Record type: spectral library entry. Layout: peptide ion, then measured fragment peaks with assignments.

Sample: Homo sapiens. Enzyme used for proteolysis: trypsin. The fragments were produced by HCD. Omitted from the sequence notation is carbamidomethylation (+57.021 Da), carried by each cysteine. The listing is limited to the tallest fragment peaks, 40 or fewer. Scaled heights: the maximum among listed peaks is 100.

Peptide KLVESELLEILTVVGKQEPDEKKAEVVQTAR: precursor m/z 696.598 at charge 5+
    129.103, 43.8
    136.076, 22.1
    173.129, 38.0 = internal TV-CO
    186.124, 14.6 = internal GK
    199.181, 15.0
    201.124, 23.0 = internal TV
    215.139, 32.4 = internal LT
    243.135, 32.5 = internal EL
    288.203, 14.6
    296.198, 20.7
    347.204, 14.1 = y3
    475.263, 31.4 = y4
    501.291, 21.9 = y9 2+
    521.295, 15.1 = b9 2+
    574.332, 23.4 = y5
    629.861, 17.2 = y11 2+
    638.342, 31.0 = y17 3+
    671.365, 51.6 = y18 3+
    673.401, 23.5 = y6
    686.372, 52.9 = b6
    704.389, 19.0 = y19 3+
    735.901, 48.8 = y13 2+
    738.070, 54.7 = y20 3+
    775.765, 50.0 = y21 3+
    799.458, 82.4 = b7
    800.473, 26.3
    802.444, 29.7 = y7
    813.463, 19.1 = y22 3+
    850.807, 18.3
    855.939, 18.3 = y15-NH3 2+
    873.481, 69.6 = y8
    908.533, 15.9
    912.541, 49.4 = b8
    928.498, 17.7 = y16 2+
    957.010, 86.0 = y17 2+
    1001.575, 28.0 = y9
    1006.545, 51.7 = y18 2+
    1041.585, 100.0 = b9
    1056.580, 18.6
    1154.670, 31.4 = b10
Chance of being right: 99%

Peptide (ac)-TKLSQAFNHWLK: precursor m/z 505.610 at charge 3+
    110.072, 11.8 = H immonium
    120.081, 26.4 = F immonium
    126.091, 100.0
    129.102, 15.7 = y1-H2O
    130.086, 18.8 = y1-NH3
    147.113, 19.9 = y1
    159.092, 11.0 = W immonium
    173.128, 6.9
    216.098, 15.9 = internal SQ
    228.134, 6.8
    237.123, 9.2
    252.110, 9.7 = internal NH
    254.149, 6.7 = b2-H2O
    256.202, 18.4
    260.197, 11.1 = y2
    272.159, 43.8 = b2
    284.197, 5.6
    287.135, 7.3 = internal SQA
    324.145, 10.1 = internal HW
    385.244, 17.0 = b3
    399.177, 7.7 = internal FNH
    438.187, 9.9 = internal NHW
    446.276, 17.0 = y3
    513.270, 6.3
    513.764, 12.5 = y8-NH3 2+
    539.267, 7.5
    557.271, 5.5 = y9-NH3 2+
    565.791, 14.6 = y9 2+
    583.335, 11.4 = y4
    585.256, 6.5 = internal FNHW
    622.334, 9.2 = y10 2+
    656.292, 8.3
    697.377, 16.2 = y5
    698.371, 6.9
    769.377, 5.8
    844.446, 19.8 = y6
    915.483, 29.6 = y7
    984.468, 8.2
    1026.517, 6.2 = y8-NH3
    1130.573, 9.4 = y9
Chance of being right: 99%